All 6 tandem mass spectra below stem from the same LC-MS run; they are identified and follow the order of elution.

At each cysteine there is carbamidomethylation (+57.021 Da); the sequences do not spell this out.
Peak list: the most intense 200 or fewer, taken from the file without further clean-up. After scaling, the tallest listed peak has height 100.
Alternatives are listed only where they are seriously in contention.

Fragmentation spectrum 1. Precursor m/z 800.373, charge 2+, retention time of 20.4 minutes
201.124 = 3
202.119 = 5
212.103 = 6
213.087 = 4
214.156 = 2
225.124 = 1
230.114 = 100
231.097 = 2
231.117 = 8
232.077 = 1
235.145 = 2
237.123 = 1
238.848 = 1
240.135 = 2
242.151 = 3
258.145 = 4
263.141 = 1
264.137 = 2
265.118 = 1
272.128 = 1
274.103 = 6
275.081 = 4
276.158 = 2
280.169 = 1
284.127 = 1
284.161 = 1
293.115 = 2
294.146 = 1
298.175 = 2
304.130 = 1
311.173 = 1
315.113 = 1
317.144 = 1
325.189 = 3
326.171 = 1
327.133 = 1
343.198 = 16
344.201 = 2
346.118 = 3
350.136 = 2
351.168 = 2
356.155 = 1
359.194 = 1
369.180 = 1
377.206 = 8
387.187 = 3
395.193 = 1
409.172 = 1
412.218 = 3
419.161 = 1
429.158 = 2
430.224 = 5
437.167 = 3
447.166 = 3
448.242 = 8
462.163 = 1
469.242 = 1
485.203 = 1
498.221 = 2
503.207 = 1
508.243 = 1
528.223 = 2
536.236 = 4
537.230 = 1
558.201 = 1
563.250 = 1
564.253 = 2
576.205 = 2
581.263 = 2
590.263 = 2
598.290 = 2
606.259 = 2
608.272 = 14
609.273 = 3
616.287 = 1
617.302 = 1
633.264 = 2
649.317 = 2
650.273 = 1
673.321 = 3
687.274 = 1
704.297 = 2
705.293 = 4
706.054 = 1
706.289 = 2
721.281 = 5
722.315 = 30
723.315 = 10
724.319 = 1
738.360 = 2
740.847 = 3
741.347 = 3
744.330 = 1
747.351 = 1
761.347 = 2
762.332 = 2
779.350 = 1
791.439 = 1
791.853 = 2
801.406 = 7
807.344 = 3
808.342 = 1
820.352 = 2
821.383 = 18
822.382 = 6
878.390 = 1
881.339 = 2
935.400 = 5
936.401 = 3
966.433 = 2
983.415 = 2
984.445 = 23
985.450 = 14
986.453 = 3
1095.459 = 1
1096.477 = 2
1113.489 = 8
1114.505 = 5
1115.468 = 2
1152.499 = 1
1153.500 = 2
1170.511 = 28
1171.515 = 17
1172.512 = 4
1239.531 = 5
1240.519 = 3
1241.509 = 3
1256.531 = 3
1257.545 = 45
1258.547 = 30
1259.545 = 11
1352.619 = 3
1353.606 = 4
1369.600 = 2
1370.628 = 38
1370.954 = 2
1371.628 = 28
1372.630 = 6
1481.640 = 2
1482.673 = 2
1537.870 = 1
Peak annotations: 201.124 [LS internal], 202.119 [a2], 212.103 [b2-H2O], 213.087 [b2-NH3], 214.156 [QL-CO internal], 230.114 [b2], 231.097 [TE internal], 231.117 [b2 isotope], 232.077 [CA internal], 235.145 [YV-CO internal], 242.151 [QL internal], 258.145 [y2-H2O], 263.141 [YV internal], 265.118 [EY-CO internal], 274.103 [SGE internal], 275.081 [NC internal], 276.158 [y2], 293.115 [EY internal], 325.189 [b3-H2O], 326.171 [b3-NH3], 343.198 [b3], 344.201 [b3 isotope], 346.118 [NCA internal], 350.136 [GEY internal], 359.194 [y3-H2O], 377.206 [y3], 387.187 [LSGE internal], 412.218 [b4-H2O], 437.167 [SGEY internal], 447.166 [NCAT internal], 448.242 [y4], 462.163 [CATE internal], 469.242 [b5-H2O], 590.263 [y5-H2O], 598.290 [b6-H2O], 608.272 [y5], 609.273 [y5 isotope], 704.297 [y6-H2O], 705.293 [y6-NH3], 722.315 [y6], 723.315 [y6 isotope], 724.319 [y6 2nd isotope], 740.847 [y13-H2O²⁺], 741.347 [y13-H2O²⁺ isotope], 761.347 [b7-H2O], 762.332 [b7-NH3], 791.853 [p-NH3²⁺], 821.383 [y7], 822.382 [y7 isotope], 966.433 [y8-H2O], 984.445 [y8], 985.450 [y8 isotope], 986.453 [y8 2nd isotope], 1113.489 [y9], 1152.499 [b10], 1153.500 [b10 isotope], 1170.511 [y10], 1171.515 [y10 isotope], 1172.512 [y10 2nd isotope], 1239.531 [y11-H2O], 1240.519 [y11-NH3], 1257.545 [y11], 1258.547 [y11 isotope], 1259.545 [y11 2nd isotope], 1352.619 [y12-H2O], 1353.606 [y12-NH3], 1370.628 [y12], 1371.628 [y12 isotope], 1372.630 [y12 2nd isotope]
Best candidate: TQLSGEYVNCATEK [secure]
Modifications: only the fixed ones
Protein: Apolipophorin isoform X1 (LOC113521068, A0A6J1X726)
Species: Galleria mellonella

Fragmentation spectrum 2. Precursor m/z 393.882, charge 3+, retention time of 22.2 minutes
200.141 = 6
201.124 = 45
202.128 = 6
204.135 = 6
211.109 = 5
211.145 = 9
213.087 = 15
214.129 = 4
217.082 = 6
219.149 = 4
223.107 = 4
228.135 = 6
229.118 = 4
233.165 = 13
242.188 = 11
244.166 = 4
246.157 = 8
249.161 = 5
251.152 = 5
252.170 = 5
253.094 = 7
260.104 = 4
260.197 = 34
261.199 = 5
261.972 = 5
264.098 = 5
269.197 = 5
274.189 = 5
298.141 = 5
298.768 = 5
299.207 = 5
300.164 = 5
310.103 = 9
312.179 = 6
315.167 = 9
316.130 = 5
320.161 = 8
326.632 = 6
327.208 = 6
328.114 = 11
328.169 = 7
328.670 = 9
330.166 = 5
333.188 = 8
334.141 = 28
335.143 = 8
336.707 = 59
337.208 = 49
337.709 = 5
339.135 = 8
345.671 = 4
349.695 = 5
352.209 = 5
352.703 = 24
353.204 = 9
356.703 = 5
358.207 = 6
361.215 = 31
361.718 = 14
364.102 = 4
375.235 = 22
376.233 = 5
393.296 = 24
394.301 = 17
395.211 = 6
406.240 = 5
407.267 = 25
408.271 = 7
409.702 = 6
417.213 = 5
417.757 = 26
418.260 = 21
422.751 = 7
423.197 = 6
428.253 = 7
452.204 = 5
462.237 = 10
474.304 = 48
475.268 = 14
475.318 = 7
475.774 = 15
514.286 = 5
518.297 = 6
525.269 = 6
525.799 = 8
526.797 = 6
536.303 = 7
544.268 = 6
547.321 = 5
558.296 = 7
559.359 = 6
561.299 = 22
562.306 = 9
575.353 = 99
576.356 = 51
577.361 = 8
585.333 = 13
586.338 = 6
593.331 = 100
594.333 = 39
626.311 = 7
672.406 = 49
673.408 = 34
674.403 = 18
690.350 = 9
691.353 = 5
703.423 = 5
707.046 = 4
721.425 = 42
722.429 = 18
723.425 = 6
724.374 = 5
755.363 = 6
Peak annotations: 204.135 [y3²⁺], 213.087 [b2-H2O], 242.188 [y2-H2O], 260.197 [y2], 261.199 [y2 isotope], 299.207 [LKG internal], 315.167 [KGE internal], 316.130 [GEF-H2O internal], 328.114 [b3-H2O], 330.166 [TDL internal], 334.141 [GEF internal], 335.143 [GEF internal isotope], 352.209 [y6-H2O²⁺], 352.703 [y6-NH3²⁺], 353.204 [y6-NH3²⁺ isotope], 361.215 [y6²⁺], 361.718 [y6²⁺ isotope], 407.267 [y3], 408.271 [y3 isotope], 417.757 [y7²⁺], 418.260 [y7²⁺ isotope], 428.253 [LKGE internal], 452.204 [b8-NH3²⁺], 462.237 [KGEF internal], 475.268 [y8²⁺], 518.297 [y4-H2O], 525.799 [y9²⁺], 536.303 [y4], 593.331 [y5], 594.333 [y5 isotope], 626.311 [b6-H2O], 703.423 [y6-H2O], 721.425 [y6], 722.429 [y6 isotope], 755.363 [b7-H2O]
Best candidate: ETDLKGEFLK [secure]
Modifications: none
Protein: Protein disulfide-isomerase (LOC113518110, A0A6J1WSZ9)
Species: Galleria mellonella

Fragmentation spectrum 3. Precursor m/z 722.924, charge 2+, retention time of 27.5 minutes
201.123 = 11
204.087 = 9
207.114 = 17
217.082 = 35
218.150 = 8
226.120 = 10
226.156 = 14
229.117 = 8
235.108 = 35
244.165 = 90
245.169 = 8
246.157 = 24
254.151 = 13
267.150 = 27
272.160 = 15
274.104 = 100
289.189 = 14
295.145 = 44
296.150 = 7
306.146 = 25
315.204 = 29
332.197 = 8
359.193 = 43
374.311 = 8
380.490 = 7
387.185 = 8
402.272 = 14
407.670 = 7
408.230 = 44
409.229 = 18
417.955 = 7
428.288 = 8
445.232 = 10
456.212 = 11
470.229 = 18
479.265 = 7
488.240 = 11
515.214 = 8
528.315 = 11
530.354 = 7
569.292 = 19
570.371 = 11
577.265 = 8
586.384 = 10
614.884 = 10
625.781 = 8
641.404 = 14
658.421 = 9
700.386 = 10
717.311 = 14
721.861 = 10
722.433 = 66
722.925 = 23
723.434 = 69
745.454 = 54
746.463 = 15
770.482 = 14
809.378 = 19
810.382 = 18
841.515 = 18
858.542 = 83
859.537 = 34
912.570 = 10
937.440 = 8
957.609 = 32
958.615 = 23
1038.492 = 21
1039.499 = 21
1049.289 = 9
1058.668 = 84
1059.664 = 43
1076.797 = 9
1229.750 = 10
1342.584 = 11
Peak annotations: 201.123 [y2-NH3], 217.082 [b2], 218.150 [y2], 272.160 [y3-NH3], 274.104 [b3], 289.189 [y3], 359.193 [a4], 387.185 [b4], 402.272 [y4], 470.229 [b5-H2O], 488.240 [b5], 569.292 [b6-H2O], 586.384 [y11²⁺], 614.884 [y12²⁺], 641.404 [y6-NH3], 658.421 [y6], 700.386 [b7], 722.925 [p²⁺], 745.454 [y7], 746.463 [y7 isotope], 841.515 [y8-NH3], 858.542 [y8], 957.609 [y9], 958.615 [y9 isotope], 1058.668 [y10], 1059.664 [y10 isotope]
Best candidate: SEGITVLSQKLAAK [secure]
Modifications: none
Protein: Apolipophorin isoform X1 (LOC113521068, A0A6J1X726)
Species: Galleria mellonella

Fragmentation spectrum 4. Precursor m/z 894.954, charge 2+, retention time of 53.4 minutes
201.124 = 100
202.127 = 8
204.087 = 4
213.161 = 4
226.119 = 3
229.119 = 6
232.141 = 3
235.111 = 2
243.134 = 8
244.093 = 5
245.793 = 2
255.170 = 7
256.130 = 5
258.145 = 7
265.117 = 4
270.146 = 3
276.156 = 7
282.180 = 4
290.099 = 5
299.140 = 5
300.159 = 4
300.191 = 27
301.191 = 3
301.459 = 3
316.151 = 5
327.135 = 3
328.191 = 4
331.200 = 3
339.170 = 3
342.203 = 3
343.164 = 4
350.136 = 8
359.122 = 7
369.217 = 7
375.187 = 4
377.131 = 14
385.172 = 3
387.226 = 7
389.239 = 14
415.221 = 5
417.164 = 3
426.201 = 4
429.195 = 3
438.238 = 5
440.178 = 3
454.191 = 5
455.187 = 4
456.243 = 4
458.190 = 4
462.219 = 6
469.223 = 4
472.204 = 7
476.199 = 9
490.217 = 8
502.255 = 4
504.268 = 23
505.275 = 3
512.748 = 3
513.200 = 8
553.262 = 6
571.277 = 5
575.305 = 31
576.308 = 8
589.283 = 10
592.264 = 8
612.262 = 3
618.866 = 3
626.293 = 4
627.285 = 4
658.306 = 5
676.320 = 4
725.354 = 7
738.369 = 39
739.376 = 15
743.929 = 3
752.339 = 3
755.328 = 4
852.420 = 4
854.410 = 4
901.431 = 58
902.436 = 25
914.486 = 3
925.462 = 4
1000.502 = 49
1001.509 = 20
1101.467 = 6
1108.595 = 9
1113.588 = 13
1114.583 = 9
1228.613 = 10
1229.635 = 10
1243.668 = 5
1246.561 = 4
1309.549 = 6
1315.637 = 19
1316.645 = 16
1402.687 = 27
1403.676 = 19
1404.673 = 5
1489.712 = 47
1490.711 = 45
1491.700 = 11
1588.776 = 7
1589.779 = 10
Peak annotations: 201.124 [b2], 202.127 [b2 isotope], 213.161 [LV internal], 229.119 [DI internal], 243.134 [LE internal], 258.145 [y2-H2O], 276.156 [y2], 282.180 [b3-H2O], 290.099 [SSD internal], 299.140 [YY-CO internal], 300.159 [ADL internal], 300.191 [b3], 301.191 [b3 isotope], 316.151 [SDI internal], 327.135 [YY internal], 350.136 [YAD internal], 369.217 [b4-H2O], 377.131 [SSSD internal], 387.226 [b4], 389.239 [y3], 415.221 [SDIV internal], 426.201 [VYY internal], 456.243 [b5-H2O], 504.268 [y4], 505.275 [y4 isotope], 513.200 [YYAD internal], 575.305 [y5], 576.308 [y5 isotope], 658.306 [b7-H2O], 676.320 [b7], 738.369 [y6], 739.376 [y6 isotope], 901.431 [y7], 902.436 [y7 isotope], 1000.502 [y8], 1001.509 [y8 isotope], 1113.588 [y9], 1114.583 [y9 isotope], 1228.613 [y10], 1315.637 [y11], 1316.645 [y11 isotope], 1402.687 [y12], 1489.712 [y13], 1490.711 [y13 isotope], 1588.776 [y14], 1589.779 [y14 isotope]
Best candidate: SLVSSSDIVYYADLEK [secure]
Modifications: none
Protein: Sulfhydryl oxidase (LOC113521597, A0ABM3MMB4)
Species: Galleria mellonella

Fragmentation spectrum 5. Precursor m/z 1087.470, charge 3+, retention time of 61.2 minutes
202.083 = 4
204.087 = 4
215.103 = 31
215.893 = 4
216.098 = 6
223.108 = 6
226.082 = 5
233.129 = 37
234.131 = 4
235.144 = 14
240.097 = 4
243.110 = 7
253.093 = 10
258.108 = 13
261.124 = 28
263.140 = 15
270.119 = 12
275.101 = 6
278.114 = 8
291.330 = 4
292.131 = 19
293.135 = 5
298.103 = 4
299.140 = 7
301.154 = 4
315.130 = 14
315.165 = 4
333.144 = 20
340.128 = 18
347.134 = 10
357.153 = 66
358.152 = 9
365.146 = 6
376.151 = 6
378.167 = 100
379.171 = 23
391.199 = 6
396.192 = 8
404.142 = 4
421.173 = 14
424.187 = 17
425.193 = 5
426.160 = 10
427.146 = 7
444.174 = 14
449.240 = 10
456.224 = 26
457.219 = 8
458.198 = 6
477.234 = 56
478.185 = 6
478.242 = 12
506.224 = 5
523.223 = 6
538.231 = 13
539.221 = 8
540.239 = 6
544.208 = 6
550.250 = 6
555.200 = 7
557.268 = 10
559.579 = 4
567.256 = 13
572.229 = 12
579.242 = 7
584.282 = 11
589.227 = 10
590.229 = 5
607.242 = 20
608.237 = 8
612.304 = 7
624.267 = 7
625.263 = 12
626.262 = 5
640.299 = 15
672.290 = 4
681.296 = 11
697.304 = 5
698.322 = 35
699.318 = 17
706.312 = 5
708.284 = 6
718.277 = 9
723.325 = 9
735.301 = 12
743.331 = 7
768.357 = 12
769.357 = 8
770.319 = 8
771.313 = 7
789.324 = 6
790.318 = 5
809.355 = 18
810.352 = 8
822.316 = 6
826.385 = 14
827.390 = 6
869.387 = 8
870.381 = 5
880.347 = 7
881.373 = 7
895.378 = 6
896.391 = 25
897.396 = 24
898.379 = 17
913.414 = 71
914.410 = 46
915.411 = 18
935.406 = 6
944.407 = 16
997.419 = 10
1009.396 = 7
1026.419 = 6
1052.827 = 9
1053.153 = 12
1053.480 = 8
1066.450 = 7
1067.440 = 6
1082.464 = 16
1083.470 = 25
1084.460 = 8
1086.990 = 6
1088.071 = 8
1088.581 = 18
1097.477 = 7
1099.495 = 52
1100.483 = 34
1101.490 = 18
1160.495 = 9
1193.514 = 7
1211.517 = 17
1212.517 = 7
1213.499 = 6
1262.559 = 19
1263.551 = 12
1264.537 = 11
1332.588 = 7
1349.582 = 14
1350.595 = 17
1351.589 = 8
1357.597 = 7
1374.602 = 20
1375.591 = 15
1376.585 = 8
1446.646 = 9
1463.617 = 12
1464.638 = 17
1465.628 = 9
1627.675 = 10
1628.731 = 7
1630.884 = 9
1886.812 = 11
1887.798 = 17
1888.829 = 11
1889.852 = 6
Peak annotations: 202.083 [NS internal], 215.103 [b2], 216.098 [SQ internal], 233.129 [YP-CO internal], 234.131 [YP-CO internal isotope], 235.144 [VY-CO internal], 240.097 [QE-H2O internal], 243.110 [QN internal], 253.093 [y2-NH3], 258.108 [QE internal], 261.124 [YP internal], 263.140 [VY internal], 270.119 [y2], 278.114 [YN internal], 292.131 [YQ internal], 293.135 [YQ internal isotope], 301.154 [VSN internal], 315.130 [QEG internal], 315.165 [QVS internal], 340.128 [y3-NH3], 347.134 [YNS-H2O internal], 357.153 [y3], 365.146 [YNS internal], 378.167 [b3], 379.171 [b3 isotope], 391.199 [VYQ internal], 421.173 [YQE internal], 424.187 [YPY internal], 425.193 [YPY internal isotope], 444.174 [QEGE internal], 449.240 [a4], 456.224 [y4], 458.198 [SQNQ internal], 477.234 [b4], 478.242 [b4 isotope], 538.231 [PYYN internal], 550.250 [y9²⁺], 567.256 [y5-NH3], 584.282 [y5], 612.304 [a5], 625.263 [PYYNS internal], 626.262 [PYYNS internal isotope], 640.299 [b5], 681.296 [y6-NH3], 698.322 [y6], 768.357 [b6], 769.357 [b6 isotope], 809.355 [y7-NH3], 810.352 [y7-NH3 isotope], 826.385 [y7], 827.390 [y7 isotope], 895.378 [y14²⁺], 896.391 [y8-NH3], 897.396 [y8-NH3 isotope], 913.414 [y8], 914.410 [y8 isotope], 915.411 [y8 2nd isotope], 935.406 [y15-NH3²⁺], 1066.450 [b9-NH3], 1082.464 [y9-NH3], 1083.470 [b9], 1099.495 [y9], 1193.514 [b10-H2O], 1211.517 [b10], 1212.517 [b10 isotope], 1262.559 [y10], 1263.551 [y10 isotope], 1349.582 [y11], 1350.595 [y11 isotope], 1351.589 [y11 2nd isotope], 1374.602 [b11], 1463.617 [y12], 1886.812 [y15]
Best candidate: DVYVYQEGEQYPYYNSYWSQNQVSNH [secure]
Modifications: none
Protein: Arylphorin (LOC113516268, Q24995)
Species: Galleria mellonella

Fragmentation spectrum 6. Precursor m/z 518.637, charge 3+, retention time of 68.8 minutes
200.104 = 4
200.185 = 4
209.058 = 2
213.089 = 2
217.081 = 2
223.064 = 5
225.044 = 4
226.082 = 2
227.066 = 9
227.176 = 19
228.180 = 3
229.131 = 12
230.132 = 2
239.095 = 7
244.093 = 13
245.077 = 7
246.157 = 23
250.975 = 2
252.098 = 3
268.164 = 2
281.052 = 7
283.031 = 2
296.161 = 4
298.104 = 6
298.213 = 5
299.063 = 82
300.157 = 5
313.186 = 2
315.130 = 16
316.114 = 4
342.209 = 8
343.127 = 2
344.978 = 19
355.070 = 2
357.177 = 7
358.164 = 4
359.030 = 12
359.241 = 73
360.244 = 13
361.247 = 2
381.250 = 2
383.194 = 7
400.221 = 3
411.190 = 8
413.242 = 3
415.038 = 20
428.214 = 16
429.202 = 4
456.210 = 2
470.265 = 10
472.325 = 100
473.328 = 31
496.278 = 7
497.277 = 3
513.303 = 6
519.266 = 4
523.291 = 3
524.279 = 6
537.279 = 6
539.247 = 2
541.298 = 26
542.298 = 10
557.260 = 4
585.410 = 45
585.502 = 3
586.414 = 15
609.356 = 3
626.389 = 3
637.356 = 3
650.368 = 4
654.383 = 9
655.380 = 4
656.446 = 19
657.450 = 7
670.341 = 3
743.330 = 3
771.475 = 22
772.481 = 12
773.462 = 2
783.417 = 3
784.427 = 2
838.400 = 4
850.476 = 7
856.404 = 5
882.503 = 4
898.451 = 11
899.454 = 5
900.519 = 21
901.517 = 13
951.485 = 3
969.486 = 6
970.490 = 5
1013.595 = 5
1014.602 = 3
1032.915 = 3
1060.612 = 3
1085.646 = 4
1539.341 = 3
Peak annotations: 200.104 [QA internal], 217.081 [ED-CO internal], 227.066 [ED-H2O internal], 227.176 [b2], 228.180 [b2 isotope], 229.131 [y2-NH3], 230.132 [y2-NH3 isotope], 244.093 [DQ internal], 245.077 [ED internal], 246.157 [y2], 298.104 [EDA-H2O internal], 298.213 [ALI internal], 300.157 [DAL internal], 313.186 [QAI internal], 315.130 [DQA internal], 316.114 [EDA internal], 357.177 [LDQ internal], 358.164 [IED internal], 359.241 [y3], 360.244 [y3 isotope], 361.247 [y3 2nd isotope], 413.242 [DALI internal], 428.214 [LDQA internal], 429.202 [AIED internal], 470.265 [b4], 472.325 [y4], 473.328 [y4 isotope], 513.303 [a5], 523.291 [b5-H2O], 524.279 [b5-NH3], 541.298 [b5], 542.298 [b5 isotope], 585.410 [y5], 586.414 [y5 isotope], 626.389 [a6], 637.356 [b6-NH3], 654.383 [b6], 656.446 [y6], 657.450 [y6 isotope], 771.475 [y7], 772.481 [y7 isotope], 882.503 [y8-H2O], 898.451 [b8], 899.454 [b8 isotope], 900.519 [y8], 901.517 [y8 isotope], 951.485 [b9-H2O], 969.486 [b9], 970.490 [b9 isotope], 1013.595 [y9], 1014.602 [y9 isotope]
Best candidate: LLDQAIEDALIIAR [secure]
Modifications: none
Protein: Alpha-mannosidase (LOC113511409, A0ABM3MAW4)
Species: Galleria mellonella

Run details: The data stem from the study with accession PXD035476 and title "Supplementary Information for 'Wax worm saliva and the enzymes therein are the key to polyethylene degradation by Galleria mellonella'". Species: Galleria mellonella. The sample: material: saliva; time: larva; medium: beeswax. Protease for the digest: trypsin. Spectra from Q Exactive HF.